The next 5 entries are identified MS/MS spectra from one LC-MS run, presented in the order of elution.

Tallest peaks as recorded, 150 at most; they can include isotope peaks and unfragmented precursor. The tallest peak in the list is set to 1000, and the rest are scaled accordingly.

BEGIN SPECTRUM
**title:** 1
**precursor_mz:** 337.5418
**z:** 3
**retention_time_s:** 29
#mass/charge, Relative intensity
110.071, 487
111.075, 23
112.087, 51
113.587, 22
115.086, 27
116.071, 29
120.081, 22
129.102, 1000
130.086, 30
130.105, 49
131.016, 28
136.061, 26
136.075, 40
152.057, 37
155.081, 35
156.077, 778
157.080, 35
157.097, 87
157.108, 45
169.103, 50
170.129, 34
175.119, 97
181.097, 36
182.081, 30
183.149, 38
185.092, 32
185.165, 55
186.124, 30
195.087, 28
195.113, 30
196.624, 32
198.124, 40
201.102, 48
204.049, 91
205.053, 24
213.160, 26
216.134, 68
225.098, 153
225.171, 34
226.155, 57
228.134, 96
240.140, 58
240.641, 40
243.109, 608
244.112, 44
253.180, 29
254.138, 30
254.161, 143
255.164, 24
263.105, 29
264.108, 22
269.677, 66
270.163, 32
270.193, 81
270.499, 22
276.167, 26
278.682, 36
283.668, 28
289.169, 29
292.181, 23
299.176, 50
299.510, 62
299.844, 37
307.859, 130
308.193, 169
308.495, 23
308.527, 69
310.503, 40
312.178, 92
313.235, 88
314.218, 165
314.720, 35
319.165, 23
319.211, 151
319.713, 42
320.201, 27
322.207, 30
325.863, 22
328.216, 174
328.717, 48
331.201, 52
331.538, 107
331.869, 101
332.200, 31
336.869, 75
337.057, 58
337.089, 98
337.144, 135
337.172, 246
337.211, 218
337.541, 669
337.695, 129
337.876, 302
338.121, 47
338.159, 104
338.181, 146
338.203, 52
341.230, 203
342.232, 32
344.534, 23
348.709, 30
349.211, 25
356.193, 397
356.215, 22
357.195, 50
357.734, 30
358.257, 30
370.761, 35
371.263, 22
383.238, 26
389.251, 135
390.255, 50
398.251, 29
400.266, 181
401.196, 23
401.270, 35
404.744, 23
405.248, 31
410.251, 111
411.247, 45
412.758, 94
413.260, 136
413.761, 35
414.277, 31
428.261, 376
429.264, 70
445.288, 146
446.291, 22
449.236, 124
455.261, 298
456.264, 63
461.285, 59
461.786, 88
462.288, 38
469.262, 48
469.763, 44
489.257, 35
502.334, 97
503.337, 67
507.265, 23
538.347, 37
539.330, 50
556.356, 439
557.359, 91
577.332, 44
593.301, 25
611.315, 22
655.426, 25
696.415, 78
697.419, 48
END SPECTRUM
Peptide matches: {"RLASKVISH": "secure"}
Mods: none; Monoisotopic mass: 1009.6033 Da; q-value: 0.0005; Protein: tRNA (32-2'-O)-methyltransferase regulator THADA (THADA, Q6YHU6); Observed mass: 1009.604 Da
Annotation:
110.071  imm H
111.075  imm H M+1
112.087  imm R-NH3
156.077  y1
157.080  y1 M+1
185.165  internal VI-CO
198.124  internal SK-H2O
213.160  internal VI
216.134  internal SK
225.098  y2-H2O
228.134  y4 2+
243.109  y2
244.112  y2 M+1
269.677  b5-H2O 2+
270.193  b2
278.682  b5 2+
283.668  y5-NH3 2+
292.181  y5 2+
313.235  a3
319.211  b6-H2O 2+
319.713  b6-H2O 2+ M+1
328.216  b6 2+
328.717  b6 2+ M+1
331.538  parent-H2O 3+
337.541  parent 3+
337.876  parent 3+ M+1
338.181  y3-H2O
341.230  b3
342.232  b3 M+1
356.193  y3
357.195  y3 M+1
400.266  a4
401.270  a4 M+1
410.251  b4-H2O
428.261  b4
429.264  b4 M+1
455.261  y4
456.264  y4 M+1
538.347  b5-H2O
539.330  b5-NH3
556.356  b5
557.359  b5 M+1
655.426  b6
Probable co-eluting peptide: SPKGHLTRL/3 at m/z 336.87, with b2 185.092, y3 389.251, y4 502.334, b5 507.265, y6 696.415

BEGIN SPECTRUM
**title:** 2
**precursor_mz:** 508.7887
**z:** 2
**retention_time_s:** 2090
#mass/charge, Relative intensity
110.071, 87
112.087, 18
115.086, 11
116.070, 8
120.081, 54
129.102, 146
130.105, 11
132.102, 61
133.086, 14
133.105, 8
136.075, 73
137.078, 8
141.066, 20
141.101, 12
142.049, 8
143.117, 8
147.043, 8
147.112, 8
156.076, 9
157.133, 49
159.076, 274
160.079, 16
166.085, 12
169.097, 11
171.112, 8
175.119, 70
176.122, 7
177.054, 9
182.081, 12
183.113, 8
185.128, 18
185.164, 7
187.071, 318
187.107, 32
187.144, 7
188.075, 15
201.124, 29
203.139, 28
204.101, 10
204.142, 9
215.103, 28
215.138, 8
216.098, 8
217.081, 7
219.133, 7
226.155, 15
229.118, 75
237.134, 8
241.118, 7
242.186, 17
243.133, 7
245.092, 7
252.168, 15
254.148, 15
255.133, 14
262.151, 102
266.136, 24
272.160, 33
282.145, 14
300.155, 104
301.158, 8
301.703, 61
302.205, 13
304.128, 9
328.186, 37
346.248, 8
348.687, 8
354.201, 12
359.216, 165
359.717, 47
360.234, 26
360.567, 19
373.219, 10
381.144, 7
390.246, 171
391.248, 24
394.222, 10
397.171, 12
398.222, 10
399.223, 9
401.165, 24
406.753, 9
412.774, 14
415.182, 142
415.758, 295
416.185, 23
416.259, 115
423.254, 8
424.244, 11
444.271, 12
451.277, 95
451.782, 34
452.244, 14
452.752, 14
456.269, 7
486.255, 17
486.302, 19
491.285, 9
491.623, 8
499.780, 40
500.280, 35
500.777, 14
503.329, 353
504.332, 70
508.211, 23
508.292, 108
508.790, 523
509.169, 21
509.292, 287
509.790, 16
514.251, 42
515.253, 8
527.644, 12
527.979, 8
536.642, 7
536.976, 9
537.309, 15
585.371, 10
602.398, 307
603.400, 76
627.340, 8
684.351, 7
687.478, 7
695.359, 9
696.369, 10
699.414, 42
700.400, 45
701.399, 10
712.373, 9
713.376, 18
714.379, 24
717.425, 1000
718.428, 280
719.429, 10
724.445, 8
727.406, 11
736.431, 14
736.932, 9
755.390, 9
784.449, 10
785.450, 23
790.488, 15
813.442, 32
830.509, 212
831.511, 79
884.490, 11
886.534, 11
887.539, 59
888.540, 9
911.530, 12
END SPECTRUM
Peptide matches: {"DAIDVLKSR": "secure"}
Mods: none; Monoisotopic mass: 1015.5662 Da; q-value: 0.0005; Protein: DNA-dependent protein kinase catalytic subunit (PRKDC, P78527); Observed mass: 1015.563 Da
Annotation:
112.087  imm R-NH3
157.133  internal AI-CO
159.076  a2
160.079  a2 M+1
175.119  y1
176.122  y1 M+1
185.128  internal AI
187.071  b2
187.107  internal DV-CO
188.075  b2 M+1
201.124  internal ID-CO
215.103  internal DV
229.118  internal ID
242.186  internal LK
252.168  y4 2+
262.151  y2
272.160  a3
282.145  b3-H2O
300.155  b3
301.158  b3 M+1
301.703  y5 2+
302.205  y5 2+ M+1
328.186  internal IDV
359.216  y6 2+
359.717  y6 2+ M+1
373.219  y3-NH3
390.246  y3
391.248  y3 M+1
397.171  b4-H2O
399.223  internal AIDV
406.753  y7-H2O 2+
415.182  b4
415.758  y7 2+
416.185  b4 M+1
416.259  y7 2+ M+1
451.277  y8 2+
451.782  y8 2+ M+1
486.255  a5
486.302  y4-NH3
499.780  parent-H2O 2+
500.280  parent-H2O 2+ M+1
500.777  parent-H2O 2+ M+2
503.329  y4
504.332  y4 M+1
508.790  parent 2+
509.292  parent 2+ M+1
509.790  parent 2+ M+2
514.251  b5
515.253  b5 M+1
585.371  y5-NH3
602.398  y5
603.400  y5 M+1
627.340  b6
699.414  y6-H2O
700.400  y6-NH3
701.399  y6-NH3 M+1
717.425  y6
718.428  y6 M+1
719.429  y6 M+2
830.509  y7
831.511  y7 M+1

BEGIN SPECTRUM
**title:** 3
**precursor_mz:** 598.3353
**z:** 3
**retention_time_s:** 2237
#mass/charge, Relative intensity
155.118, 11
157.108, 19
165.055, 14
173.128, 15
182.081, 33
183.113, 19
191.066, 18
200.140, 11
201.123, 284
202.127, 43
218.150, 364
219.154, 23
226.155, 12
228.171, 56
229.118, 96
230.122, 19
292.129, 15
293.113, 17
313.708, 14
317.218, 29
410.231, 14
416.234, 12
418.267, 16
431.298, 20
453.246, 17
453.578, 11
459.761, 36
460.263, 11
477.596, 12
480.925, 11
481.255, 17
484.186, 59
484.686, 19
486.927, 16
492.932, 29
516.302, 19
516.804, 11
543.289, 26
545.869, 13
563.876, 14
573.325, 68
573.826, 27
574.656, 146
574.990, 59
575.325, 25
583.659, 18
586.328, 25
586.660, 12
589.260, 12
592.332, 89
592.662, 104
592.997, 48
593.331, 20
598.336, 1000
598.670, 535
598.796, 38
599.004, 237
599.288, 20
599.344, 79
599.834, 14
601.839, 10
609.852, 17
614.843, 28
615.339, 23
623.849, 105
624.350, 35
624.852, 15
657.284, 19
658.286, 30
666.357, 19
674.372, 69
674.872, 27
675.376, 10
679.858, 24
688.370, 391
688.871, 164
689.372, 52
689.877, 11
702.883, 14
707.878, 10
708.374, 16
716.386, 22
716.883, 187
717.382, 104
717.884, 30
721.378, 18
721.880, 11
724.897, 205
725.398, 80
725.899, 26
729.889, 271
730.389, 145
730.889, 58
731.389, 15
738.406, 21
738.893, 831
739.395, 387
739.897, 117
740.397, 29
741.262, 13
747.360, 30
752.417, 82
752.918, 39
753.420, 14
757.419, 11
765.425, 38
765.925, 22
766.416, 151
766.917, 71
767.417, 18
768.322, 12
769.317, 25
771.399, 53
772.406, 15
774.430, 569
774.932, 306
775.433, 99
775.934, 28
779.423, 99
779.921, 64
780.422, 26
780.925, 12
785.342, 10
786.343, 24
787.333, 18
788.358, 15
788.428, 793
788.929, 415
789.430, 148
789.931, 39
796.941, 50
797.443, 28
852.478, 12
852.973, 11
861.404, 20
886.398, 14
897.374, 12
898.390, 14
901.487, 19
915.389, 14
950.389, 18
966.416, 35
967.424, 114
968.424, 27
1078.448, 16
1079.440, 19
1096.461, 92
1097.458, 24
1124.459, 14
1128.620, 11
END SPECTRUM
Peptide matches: {"RTVIRYELNTETVKA": "secure"}
Mods: none; Monoisotopic mass: 1791.9843 Da; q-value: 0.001; Protein: Myocilin (MYOC, Q99972); Observed mass: 1791.984 Da
Annotation:
200.140  y2-H2O
201.123  y2-NH3
202.127  y2-NH3 M+1
218.150  y2
219.154  y2 M+1
228.171  internal VK
293.113  internal YE
313.708  b5 2+
317.218  y3
418.267  y4
459.761  b7 2+
460.263  b7 2+ M+1
516.302  b8 2+
516.804  b8 2+ M+1
573.325  b9 2+
573.826  b9 2+ M+1
592.332  parent-H2O 3+
592.662  parent-H2O 3+ M+1
592.997  parent-H2O 3+ M+2
593.331  parent-H2O 3+ M+3
598.336  parent 3+
598.670  parent 3+ M+1
599.004  parent 3+ M+2
614.843  b10-H2O 2+
615.339  b10-H2O 2+ M+1
623.849  b10 2+
624.350  b10 2+ M+1
624.852  b10 2+ M+2
679.858  b11-NH3 2+
688.370  b11 2+
688.871  b11 2+ M+1
689.372  b11 2+ M+2
689.877  b11 2+ M+3
729.889  b12-H2O 2+
730.389  b12-H2O 2+ M+1
730.889  b12-H2O 2+ M+2
731.389  b12-H2O 2+ M+3
738.893  b12 2+
739.395  b12 2+ M+1
739.897  b12 2+ M+2
740.397  b12 2+ M+3
779.423  b13-H2O 2+
779.921  b13-H2O 2+ M+1
780.422  b13-H2O 2+ M+2
780.925  b13-H2O 2+ M+3
788.428  b13 2+
788.929  b13 2+ M+1
789.430  b13 2+ M+2
789.931  b13 2+ M+3
852.478  b14 2+
852.973  b14 2+ M+1
901.487  b7-NH3
1128.620  b9-NH3

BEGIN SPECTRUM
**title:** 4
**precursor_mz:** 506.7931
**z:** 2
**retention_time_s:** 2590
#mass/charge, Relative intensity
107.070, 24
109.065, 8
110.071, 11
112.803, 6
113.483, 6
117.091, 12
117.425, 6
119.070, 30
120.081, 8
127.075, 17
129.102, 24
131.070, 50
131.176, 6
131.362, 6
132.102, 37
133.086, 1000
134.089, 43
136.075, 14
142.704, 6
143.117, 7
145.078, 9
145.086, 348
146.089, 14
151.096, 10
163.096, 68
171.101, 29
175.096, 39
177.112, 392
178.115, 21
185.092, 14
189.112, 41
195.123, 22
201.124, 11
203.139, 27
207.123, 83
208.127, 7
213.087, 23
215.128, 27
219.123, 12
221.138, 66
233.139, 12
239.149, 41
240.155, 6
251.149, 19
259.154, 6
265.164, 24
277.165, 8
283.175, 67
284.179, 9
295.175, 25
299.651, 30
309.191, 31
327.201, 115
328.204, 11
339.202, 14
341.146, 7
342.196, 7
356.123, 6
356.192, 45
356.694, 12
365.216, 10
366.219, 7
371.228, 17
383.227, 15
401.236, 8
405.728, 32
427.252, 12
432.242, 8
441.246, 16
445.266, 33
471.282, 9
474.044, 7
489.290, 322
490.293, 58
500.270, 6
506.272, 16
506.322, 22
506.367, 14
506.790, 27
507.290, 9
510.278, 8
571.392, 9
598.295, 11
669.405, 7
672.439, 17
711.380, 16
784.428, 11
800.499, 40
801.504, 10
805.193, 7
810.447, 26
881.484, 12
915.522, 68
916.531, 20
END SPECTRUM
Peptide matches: {"PDQTRIVAL": "probable"}
Mods: none; Monoisotopic mass: 1011.5713 Da; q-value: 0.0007; Protein: rRNA 2'-O-methyltransferase fibrillarin (FBL, P22087); Observed mass: 1011.572 Da
Annotation:
132.102  y1
185.092  a2
203.139  y2
213.087  b2
299.651  b5 2+
341.146  b3
356.192  b6 2+
356.694  b6 2+ M+1
405.728  b7 2+
432.242  b8-H2O 2+
441.246  b8 2+
506.790  parent 2+
507.290  parent 2+ M+1
571.392  y5
598.295  b5
672.439  y6
711.380  b6
800.499  y7
801.504  y7 M+1
810.447  b7
881.484  b8
915.522  y8
916.531  y8 M+1

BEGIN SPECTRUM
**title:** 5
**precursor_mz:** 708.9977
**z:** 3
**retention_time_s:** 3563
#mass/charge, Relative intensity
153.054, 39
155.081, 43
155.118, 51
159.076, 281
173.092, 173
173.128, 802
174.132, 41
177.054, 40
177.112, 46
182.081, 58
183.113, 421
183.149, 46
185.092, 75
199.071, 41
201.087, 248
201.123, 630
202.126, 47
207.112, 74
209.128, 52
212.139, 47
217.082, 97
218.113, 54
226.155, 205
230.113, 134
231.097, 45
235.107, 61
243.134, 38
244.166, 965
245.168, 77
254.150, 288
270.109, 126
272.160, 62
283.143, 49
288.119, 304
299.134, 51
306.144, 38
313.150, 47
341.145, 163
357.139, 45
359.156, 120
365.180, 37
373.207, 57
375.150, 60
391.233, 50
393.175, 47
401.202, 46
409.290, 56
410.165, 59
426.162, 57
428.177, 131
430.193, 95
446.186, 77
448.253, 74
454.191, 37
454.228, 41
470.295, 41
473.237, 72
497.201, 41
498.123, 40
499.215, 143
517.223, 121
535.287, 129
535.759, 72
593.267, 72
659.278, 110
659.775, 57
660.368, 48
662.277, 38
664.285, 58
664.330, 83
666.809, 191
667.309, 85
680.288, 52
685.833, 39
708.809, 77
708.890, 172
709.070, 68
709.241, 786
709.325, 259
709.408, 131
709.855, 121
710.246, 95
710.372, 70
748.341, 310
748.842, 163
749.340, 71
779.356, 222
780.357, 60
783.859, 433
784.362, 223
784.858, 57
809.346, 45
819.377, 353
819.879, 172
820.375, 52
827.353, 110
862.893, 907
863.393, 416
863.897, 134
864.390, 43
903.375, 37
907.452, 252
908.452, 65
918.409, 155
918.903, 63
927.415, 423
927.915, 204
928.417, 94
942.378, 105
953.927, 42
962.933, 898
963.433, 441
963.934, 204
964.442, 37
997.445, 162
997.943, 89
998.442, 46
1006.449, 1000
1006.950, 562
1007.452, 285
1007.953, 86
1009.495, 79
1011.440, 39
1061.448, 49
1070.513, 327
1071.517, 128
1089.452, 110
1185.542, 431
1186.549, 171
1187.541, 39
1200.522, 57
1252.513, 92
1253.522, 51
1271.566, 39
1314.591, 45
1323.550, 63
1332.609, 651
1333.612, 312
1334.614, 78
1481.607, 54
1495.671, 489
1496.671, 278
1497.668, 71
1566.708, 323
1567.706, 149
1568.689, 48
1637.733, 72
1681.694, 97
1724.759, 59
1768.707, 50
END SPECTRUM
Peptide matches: {"ISAESAAYFDYKDESGFPK": "secure"}
Mods: none; Monoisotopic mass: 2123.9688 Da; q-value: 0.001; Protein: NEDD4 family-interacting protein 1 (NDFIP1, Q9BT67); Observed mass: 2123.971 Da
Annotation:
159.076  internal SA
173.092  internal AE-CO
173.128  a2
174.132  a2 M+1
183.113  b2-H2O
199.071  internal ES-H2O
201.087  internal AE
201.123  b2
202.126  b2 M+1
207.112  internal AY-CO
217.082  internal ES
226.155  y2-H2O
230.113  internal SAA
235.107  internal AY
244.166  y2
245.168  y2 M+1
254.150  b3-H2O
270.109  internal SAE-H2O
272.160  b3
288.119  internal SAE
306.144  internal AAY
359.156  internal AESA
373.207  a4
375.150  internal SAES
391.233  y3
393.175  internal SAAY
401.202  b4
426.162  internal YFD
448.253  y4
454.228  y8 2+
497.201  internal AYFD
535.287  y5
535.759  y9 2+
664.330  y6
666.809  y11 2+
667.309  y11 2+ M+1
748.341  y12 2+
748.842  y12 2+ M+1
749.340  y12 2+ M+2
779.356  y7
780.357  y7 M+1
783.859  y13 2+
784.362  y13 2+ M+1
784.858  y13 2+ M+2
819.377  y14 2+
819.879  y14 2+ M+1
820.375  y14 2+ M+2
862.893  y15 2+
863.393  y15 2+ M+1
863.897  y15 2+ M+2
907.452  y8
908.452  y8 M+1
918.409  y16-H2O 2+
918.903  y16-H2O 2+ M+1
927.415  y16 2+
927.915  y16 2+ M+1
928.417  y16 2+ M+2
953.927  y17-H2O 2+
962.933  y17 2+
963.433  y17 2+ M+1
963.934  y17 2+ M+2
964.442  y17 2+ M+3
997.445  y18-H2O 2+
997.943  y18-H2O 2+ M+1
998.442  y18-H2O 2+ M+2
1006.449  y18 2+
1006.950  y18 2+ M+1
1007.452  y18 2+ M+2
1007.953  y18 2+ M+3
1070.513  y9
1071.517  y9 M+1
1185.542  y10
1186.549  y10 M+1
1200.522  b11-H2O
1314.591  y11-H2O
1332.609  y11
1333.612  y11 M+1
1334.614  y11 M+2
1495.671  y12
1496.671  y12 M+1
1497.668  y12 M+2
1566.708  y13
1567.706  y13 M+1
1637.733  y14

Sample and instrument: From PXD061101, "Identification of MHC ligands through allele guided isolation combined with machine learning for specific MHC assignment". The sample analysed here came from Homo sapiens. Conditions of this sample: strain: LP-1; material: cell line MHC class I immunopeptides; extract: 35% acetonitrile C18 elution. No digest: the peptides were measured without adding a protease. The spectra come from Q Exactive, and fragmentation was by HCD.